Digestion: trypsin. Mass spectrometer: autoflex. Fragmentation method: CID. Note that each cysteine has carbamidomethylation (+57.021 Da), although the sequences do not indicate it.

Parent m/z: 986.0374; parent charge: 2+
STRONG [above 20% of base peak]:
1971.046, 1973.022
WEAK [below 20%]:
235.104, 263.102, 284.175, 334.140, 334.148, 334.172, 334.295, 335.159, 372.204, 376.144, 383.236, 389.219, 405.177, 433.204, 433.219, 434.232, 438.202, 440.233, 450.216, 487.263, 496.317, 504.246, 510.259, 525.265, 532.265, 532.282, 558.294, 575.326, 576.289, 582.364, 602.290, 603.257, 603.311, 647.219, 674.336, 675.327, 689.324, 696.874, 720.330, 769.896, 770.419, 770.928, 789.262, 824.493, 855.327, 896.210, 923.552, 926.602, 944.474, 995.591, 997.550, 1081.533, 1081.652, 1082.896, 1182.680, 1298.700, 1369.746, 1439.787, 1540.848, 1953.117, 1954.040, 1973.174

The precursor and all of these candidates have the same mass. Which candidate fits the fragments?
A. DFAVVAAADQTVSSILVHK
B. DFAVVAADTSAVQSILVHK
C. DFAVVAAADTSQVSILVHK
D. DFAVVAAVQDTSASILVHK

DFAVVAADTSAVQSILVHK, labeled B. How many b and y ions does each candidate match? 9 for A, 13 for B, 10 for C and 9 for D.

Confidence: 99%
Peak assignments: 1971.046 [precursor+] | 1439.787 [y14+] | 603.311 [b6+] | 1081.652 [y10+] | 532.282 [b5+] | 263.102 [b2+] | 334.140 [b3+] | 433.204 [b4+] | 824.493 [y7+] | 1182.680 [y11+] | 284.175 [y2+] | 923.552 [y8+] | 235.104 [a2+] | 383.236 [y3+] | 496.317 [y4+]